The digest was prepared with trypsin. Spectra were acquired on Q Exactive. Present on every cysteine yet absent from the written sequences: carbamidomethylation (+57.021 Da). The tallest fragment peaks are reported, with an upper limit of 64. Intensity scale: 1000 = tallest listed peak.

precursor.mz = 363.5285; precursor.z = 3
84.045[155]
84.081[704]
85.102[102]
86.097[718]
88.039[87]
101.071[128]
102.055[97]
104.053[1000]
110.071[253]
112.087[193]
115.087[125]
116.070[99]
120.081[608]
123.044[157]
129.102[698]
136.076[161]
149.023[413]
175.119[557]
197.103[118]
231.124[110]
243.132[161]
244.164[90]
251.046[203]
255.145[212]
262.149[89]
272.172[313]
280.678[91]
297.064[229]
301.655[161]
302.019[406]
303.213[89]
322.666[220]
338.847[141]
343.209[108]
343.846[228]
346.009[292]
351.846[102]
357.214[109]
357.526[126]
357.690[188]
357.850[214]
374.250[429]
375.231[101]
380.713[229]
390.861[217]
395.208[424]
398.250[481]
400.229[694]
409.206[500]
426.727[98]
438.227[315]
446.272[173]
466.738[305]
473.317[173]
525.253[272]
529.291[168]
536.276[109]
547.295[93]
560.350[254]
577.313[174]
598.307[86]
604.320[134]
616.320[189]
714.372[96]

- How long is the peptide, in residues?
  10 residues in total.

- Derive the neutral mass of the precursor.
  By the relation M = (m/z − 1.00728) × 3, M is 1087.564 Da.

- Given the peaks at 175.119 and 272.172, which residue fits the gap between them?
  It works out to 97.053, which fits proline (P) (residue mass 97.053).

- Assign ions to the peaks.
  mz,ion
400.229,y4
120.081,F immonium
175.119,y1
409.206,b8^2
438.227,y8^2
272.172,y2
525.253,b5-NH3
380.713,y7^2
357.850,precursor-NH3^3
255.145,y2-NH3
112.087,R-NH3 immonium
243.132,b4^2
604.320,y6
357.526,precursor-H2O^3
197.103,b2-NH3
343.209,y3
547.295,y5
88.039,D immonium

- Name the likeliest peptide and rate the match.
  GRDRGFGAPR
Probability: 99%
Lower-ranked matches: none

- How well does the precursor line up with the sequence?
  Calculated m/z 363.5285 implies an error of +0.1 ppm.